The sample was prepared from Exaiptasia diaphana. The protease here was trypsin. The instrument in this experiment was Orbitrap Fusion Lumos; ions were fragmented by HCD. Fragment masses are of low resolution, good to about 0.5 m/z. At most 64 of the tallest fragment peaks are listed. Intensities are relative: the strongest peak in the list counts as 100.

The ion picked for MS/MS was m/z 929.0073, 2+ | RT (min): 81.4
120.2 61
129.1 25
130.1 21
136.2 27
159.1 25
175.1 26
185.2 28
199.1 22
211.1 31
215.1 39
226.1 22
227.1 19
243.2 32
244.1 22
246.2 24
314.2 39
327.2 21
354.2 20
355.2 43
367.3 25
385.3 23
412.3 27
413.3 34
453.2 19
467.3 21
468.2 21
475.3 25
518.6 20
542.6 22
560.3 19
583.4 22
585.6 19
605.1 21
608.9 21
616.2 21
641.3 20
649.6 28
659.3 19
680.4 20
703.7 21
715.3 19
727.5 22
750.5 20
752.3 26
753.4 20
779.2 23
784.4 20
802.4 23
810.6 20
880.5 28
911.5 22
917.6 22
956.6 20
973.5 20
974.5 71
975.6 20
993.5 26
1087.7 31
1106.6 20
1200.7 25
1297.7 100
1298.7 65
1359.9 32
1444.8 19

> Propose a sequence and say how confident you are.
ELAVFPLIGITLDNDAR
Conf.: near certain, 99%

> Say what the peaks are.
120.2,Imm-F
175.1,y1
215.1,a2
243.2,b2
246.2,y2
314.2,b3
385.3,a4
413.3,b4
475.3,y4
560.3,b5
649.6,y12(2+)
917.6,y8
974.5,y9
975.6,y9 isotope
1087.7,y10
1200.7,y11
1297.7,y12
1298.7,y12 isotope
1444.8,y13